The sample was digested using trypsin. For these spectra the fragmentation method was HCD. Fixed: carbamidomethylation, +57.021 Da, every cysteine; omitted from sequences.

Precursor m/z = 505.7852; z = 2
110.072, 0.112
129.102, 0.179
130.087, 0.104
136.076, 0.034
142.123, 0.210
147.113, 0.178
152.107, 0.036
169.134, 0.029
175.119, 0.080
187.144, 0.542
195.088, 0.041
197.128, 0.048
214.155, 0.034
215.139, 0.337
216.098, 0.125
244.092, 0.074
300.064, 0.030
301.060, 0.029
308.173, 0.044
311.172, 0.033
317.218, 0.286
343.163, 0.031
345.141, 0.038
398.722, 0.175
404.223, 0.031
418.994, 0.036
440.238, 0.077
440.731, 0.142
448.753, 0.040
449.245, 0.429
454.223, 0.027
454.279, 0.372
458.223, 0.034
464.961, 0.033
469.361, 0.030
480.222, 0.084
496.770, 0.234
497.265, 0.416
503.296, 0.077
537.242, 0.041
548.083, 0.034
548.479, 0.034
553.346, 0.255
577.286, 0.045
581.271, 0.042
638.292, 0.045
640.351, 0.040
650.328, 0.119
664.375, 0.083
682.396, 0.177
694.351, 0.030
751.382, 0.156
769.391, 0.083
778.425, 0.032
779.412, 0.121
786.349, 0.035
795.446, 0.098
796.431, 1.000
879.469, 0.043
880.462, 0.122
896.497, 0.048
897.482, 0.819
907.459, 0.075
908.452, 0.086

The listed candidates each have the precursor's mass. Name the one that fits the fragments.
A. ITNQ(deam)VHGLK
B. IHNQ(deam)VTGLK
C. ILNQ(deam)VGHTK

A
Matched b and y ions stand at 13 for A, 6 for B and 3 for C.

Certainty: confident
Peaks accounted for:
147.113	y1
317.218	y3
454.279	y4
553.346	y5
682.396	y6
796.431	y7
398.722	y7++
897.482	y8
449.245	y8++
215.139	b2
458.223	b4
694.351	b6
751.382	b7
129.102	y1-H2O
130.087	y1-NH3
779.412	y7-NH3
879.469	y8-H2O
880.462	y8-NH3
440.238	y8-H2O++
440.731	y8-NH3++
197.128	b2-H2O
311.172	b3-H2O
187.144	a2
497.265	precursor-NH3++
195.088	internal HG
216.098	internal TN
244.092	internal NQ(deam)
308.173	internal HGL
343.163	internal NQ(deam)V
345.141	internal TNQ(deam)
480.222	internal NQ(deam)VH
110.072	imm(H)